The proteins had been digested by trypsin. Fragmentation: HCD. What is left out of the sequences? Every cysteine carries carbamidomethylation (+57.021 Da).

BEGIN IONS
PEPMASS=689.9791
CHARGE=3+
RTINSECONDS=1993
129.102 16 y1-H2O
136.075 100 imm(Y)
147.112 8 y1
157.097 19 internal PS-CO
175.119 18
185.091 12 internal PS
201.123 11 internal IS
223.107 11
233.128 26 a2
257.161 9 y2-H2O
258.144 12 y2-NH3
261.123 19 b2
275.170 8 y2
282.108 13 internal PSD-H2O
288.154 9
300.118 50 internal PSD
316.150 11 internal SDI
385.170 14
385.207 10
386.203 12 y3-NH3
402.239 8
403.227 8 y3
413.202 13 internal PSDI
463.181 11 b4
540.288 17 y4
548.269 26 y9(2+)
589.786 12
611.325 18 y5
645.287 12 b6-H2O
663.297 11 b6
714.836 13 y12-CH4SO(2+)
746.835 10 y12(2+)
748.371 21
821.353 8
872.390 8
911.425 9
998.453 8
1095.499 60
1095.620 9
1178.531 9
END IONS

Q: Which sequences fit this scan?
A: YPSDISYM[Oxidation]PSYHAHQQK
Match confidence: 99%

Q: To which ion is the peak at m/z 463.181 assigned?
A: The peak at m/z 463.181 is b4: the first 4 residues (YPSD), charge 1+.